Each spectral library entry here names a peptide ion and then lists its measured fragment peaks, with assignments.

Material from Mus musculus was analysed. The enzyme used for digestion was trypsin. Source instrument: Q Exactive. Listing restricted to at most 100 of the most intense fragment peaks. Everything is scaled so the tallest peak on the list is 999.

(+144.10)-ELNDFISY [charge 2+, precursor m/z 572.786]
101.071|13 / 120.081|225 "F immonium" / 123.044|10 / 136.076|138 "Y immonium" / 145.108|26 "cleaved tag"
147.044|10 / 155.082|16 / 159.113|11 / 165.055|149 / 173.128|13 "IS-CO internal"
175.119|35 / 182.081|396 "y1" / 201.124|24 "IS internal" / 223.108|113 / 244.177|16
246.157|33 "a1" / 251.103|40 "y2-H2O" / 269.113|269 "y2" / 274.152|88 "b1" / 291.215|15
295.165|10 / 318.123|11 / 329.231|16 / 387.236|61 "b2" / 398.253|13
424.268|12 / 426.236|16 / 436.197|15 / 442.279|24 / 473.285|17 "a3"
485.286|13 / 489.262|34 / 501.279|108 "b3" / 518.307|20 / 529.289|12
544.322|17 / 549.281|55 / 555.362|19 / 558.283|37 / 576.294|52
586.310|15 / 598.297|21 "b4-H2O" / 599.281|36 "b4-NH3" / 614.303|15 / 615.304|46
616.306|999 "b4" / 664.309|45 / 669.406|53 / 695.369|14 / 705.353|32
718.353|18 / 723.363|22 / 735.380|134 "a5" / 740.389|24 / 746.344|42 "b5-NH3"
762.376|17 / 763.376|373 "b5" / 837.497|18 / 848.463|12 "a6" / 851.422|41
861.367|12 / 862.448|16 / 876.458|28 "b6" / 945.477|13 "b7-H2O" / 949.480|20
1047.431|33
Confidence: 0.99

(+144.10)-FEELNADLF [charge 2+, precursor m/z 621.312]
101.071|32 / 102.055|60 "E immonium" / 103.728|33 / 110.071|68 / 117.839|34
120.081|558 "F immonium" / 129.066|50 / 129.102|38 / 130.065|57 / 136.076|239
145.108|232 "cleaved tag" / 145.274|39 / 147.296|38 / 158.092|68 / 159.076|54 "AD-CO internal"
159.091|123 / 166.086|345 "y1" / 170.746|45 / 175.119|218 / 181.258|46
187.071|82 "AD internal" / 200.203|53 / 201.123|175 "DL-CO internal" / 228.052|76 / 228.134|68 "LN internal"
228.180|51 / 229.118|57 "DL internal" / 246.157|53 / 258.193|50 / 259.152|49
263.139|158 / 279.169|105 "y2" / 291.214|355 / 292.177|137 "b1" / 309.174|80
322.188|75 / 325.888|52 / 332.230|57 / 354.421|53 / 378.248|67
388.267|71 / 402.250|67 / 421.220|186 "b2" / 461.211|61 / 507.858|54
514.841|59 / 522.269|91 "a3" / 550.263|999 "b3" / 618.315|62 / 635.349|107 "a4"
663.347|538 "b4" / 726.350|106 / 749.391|72 "a5" / 759.379|57 "b5-H2O" / 777.391|547 "b5"
848.424|85 "b6" / 946.429|146 "b7-NH3" / 963.453|543 "b7" / 1089.157|60
Confidence: 0.99

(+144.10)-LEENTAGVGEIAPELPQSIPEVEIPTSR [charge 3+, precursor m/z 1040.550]
101.071|45 "Q immonium" / 103.103|32 / 109.818|34 / 118.820|37 / 127.242|39
128.091|40 / 132.838|37 / 132.957|38 / 138.055|43 / 146.293|42
162.939|47 / 167.884|46 / 169.097|47 "AP internal" / 175.119|165 "y1" / 177.233|49
187.071|68 "GE internal" / 198.123|74 "PQ-CO internal" / 199.108|150 "PT internal" / 201.891|44 / 208.575|49
209.637|56 / 226.118|164 "PQ internal" / 227.103|374 "PE internal" / 240.320|56 / 252.949|57
295.140|300 "PQS-H2O internal" / 298.140|68 "APE internal" / 313.150|159 "PQS internal" / 326.170|95 "PEV internal" / 340.186|179 "PEL internal"
345.225|61 / 387.238|86 "b2" / 388.456|69 / 408.224|135 / 409.207|65
443.225|175 "y4-NH3" / 455.214|173 "PEVE internal" / 460.252|378 "y4" / 478.689|57 / 516.277|165 "b3"
573.334|319 "y5" / 630.322|232 "b4" / 687.345|85 / 713.360|82 "b5-H2O" / 731.370|202 "b5"
784.394|164 "b6-H2O" / 801.444|176 "y7" / 802.398|271 "b6" / 842.402|68 "b7-NH3" / 859.428|605 "b7"
958.498|284 "b8" / 1013.486|67 / 1015.520|111 "b9" / 1027.541|999 "y9" / 1127.547|85 "b10-NH3"
1140.621|69 "y10" / 1144.562|263 "b10" / 1227.663|115 "y11" / 1268.483|59 / 1452.767|270 "y13"
Confidence: 0.99

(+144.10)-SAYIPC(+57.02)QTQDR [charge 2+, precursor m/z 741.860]
101.071|25 "Q immonium" / 110.071|31 / 112.087|29 "R-NH3 immonium" / 133.043|21 "C(cam) immonium" / 136.076|44 "Y immonium"
145.108|146 "cleaved tag" / 145.113|56 / 158.086|18 / 158.092|45 "y1-NH3" / 159.087|45
175.119|556 "y1" / 204.146|87 "a1" / 207.112|16 / 212.103|17 "QT-H2O internal" / 213.087|18
215.106|16 / 230.095|61 "PC(+57.02)-CO internal" / 230.113|36 "QT internal" / 230.198|30 / 232.140|218 "b1"
258.090|159 "PC(+57.02) internal" / 258.194|52 / 273.120|18 "y2-NH3" / 275.118|23 / 275.183|87 "a2"
281.051|17 / 285.167|22 "b2-H2O" / 287.183|36 / 289.095|66 "C(+57.02)Q internal" / 290.145|33 "y2"
291.214|44 / 295.140|57 / 303.178|479 "b2" / 314.174|16 / 315.179|29
322.140|39 / 323.136|24 / 340.161|22 / 341.146|31 / 363.237|30
372.132|18 "C(+57.02)QT-H2O internal" / 379.406|19 / 384.150|19 / 386.149|178 "PC(+57.02)Q internal" / 390.144|38 "C(+57.02)QT internal"
398.142|29 / 401.178|27 "y3-NH3" / 405.257|47 / 416.347|18 / 418.204|22 "y3"
438.246|776 "a3" / 448.234|15 "b3-H2O" / 455.188|23 / 456.219|30 / 466.241|947 "b3"
469.185|49 / 485.172|95 / 487.195|64 "PC(+57.02)QT internal" / 499.234|22 "IPC(+57.02)Q internal" / 502.226|37 "y4-NH3"
504.222|21 / 518.341|34 / 519.251|54 "y4" / 530.267|19 / 551.330|92 "a4"
579.326|150 "b4" / 587.327|17 / 615.259|29 "PC(+57.02)QTQ internal" / 630.288|27 "y5-NH3" / 644.458|211
647.311|50 "y5" / 655.398|22 / 724.347|59 / 725.335|21 / 730.283|77 "PC(+57.02)QTQD internal"
747.311|22 / 790.318|17 "y6-NH3" / 796.365|15 / 807.341|96 "y6" / 813.383|74
844.353|25 / 852.328|19 / 860.365|38 / 862.373|18 / 870.345|35
886.381|46 "y7-H2O" / 887.370|133 "y7-NH3" / 892.434|20 / 904.394|999 "y7" / 957.443|19
979.467|27 / 1000.463|30 / 1017.479|131 "y8" / 1075.551|18 / 1080.519|20
1180.539|80 "y9" / 1240.538|21 / 1251.577|92 "y10" / 1321.599|19 / 1338.610|290
Confidence: 0.99